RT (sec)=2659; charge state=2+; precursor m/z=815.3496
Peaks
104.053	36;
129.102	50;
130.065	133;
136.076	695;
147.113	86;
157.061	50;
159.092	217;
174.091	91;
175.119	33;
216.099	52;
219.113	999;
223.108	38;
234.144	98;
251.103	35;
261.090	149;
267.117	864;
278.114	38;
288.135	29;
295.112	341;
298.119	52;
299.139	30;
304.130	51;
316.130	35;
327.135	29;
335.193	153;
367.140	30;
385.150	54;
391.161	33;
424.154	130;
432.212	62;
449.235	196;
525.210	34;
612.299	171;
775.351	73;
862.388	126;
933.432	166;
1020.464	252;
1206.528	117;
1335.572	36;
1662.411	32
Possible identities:
1. YMEWSASYYNTSK (0.99)
Mods: none | Calculated monoisotopic mass: 1628.6817 Da | Mass error: +1.8 ppm | Matched intensity: 70% | Bond coverage: 10 of 12 | Neutral mass: 1628.685 Da | Order not fixed by the main ion series: Y1-M2, S7-Y8
Peak annotations: a2 267.12, Imm-Y 136.08, b2 295.11, y9 1020.46, Imm-W 159.09, y4 449.24, y5 612.30, y8 933.43, y3 335.19, int. ME 261.09, b3 424.15, y7 862.39, y2 234.14, y1 147.11, y4-NH3 432.21, int. NT 216.10, int. EW-H2O 298.12, y1-H2O 129.10, int. YN 278.11, int. SY-CO 223.11, Imm-M 104.05, int. SY 251.10, int. EW 316.13, int. YY-CO 299.14, int. EW-CO 288.14, int. YY 327.14

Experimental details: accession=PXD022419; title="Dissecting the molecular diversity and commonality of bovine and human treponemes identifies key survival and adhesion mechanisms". The sample: organism: Treponema pedis; material: cell pellet. Proteolysis: trypsin. Run on Q Exactive.